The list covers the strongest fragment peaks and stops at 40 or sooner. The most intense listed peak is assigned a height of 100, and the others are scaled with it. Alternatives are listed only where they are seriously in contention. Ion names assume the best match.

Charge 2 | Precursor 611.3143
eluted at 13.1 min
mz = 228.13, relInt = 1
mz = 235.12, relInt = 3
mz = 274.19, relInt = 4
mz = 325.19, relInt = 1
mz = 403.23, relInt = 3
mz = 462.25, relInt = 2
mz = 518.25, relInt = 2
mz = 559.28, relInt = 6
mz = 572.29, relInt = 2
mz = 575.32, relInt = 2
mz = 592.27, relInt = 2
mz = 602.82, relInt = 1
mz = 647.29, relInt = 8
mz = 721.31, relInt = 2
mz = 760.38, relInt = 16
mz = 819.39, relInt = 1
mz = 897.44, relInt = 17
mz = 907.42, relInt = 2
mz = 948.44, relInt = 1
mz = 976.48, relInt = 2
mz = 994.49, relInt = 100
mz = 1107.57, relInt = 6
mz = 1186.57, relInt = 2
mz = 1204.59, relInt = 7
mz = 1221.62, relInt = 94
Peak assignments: 228.13 = b2+, 235.12 = int PH, 274.19 = y2+, 325.19 = b3+, 403.23 = y3+, 462.25 = b4+, 518.25 = y4+, 575.32 = b5+, 592.27 = int PHLED, 647.29 = y5+, 721.31 = int PHLEDE, 760.38 = y6+, 819.39 = b7+, 897.44 = y7+, 948.44 = b8+, 976.48 = y8-H2O+, 994.49 = y8+, 1107.57 = y9+, 1221.62 = p+
Sequence: NLPHLEDEVR, probability 99%
PTMs: none
Molecular formula: C52H84N16O18
Calculated monoisotopic mass: 1220.6149 Da
Precursor mass error: -0.7 ppm
Intensity explained: 93%
Source protein: 2-alkenal reductase (Amuc_0669, B2UPX1)
Location: 148-157
Stretches of unproven order: V9-R10

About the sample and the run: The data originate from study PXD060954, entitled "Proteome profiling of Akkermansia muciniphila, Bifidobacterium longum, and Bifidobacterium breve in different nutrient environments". The analysed material came from Akkermansia muciniphila ATCC BAA-835. The sample: strain: ATCC BAA-835; treatment: monoculture; medium: BHI base medium; material: cell pellet; time: 24 h. The protease here was trypsin. For these measurements the instrument was timsTOF Pro.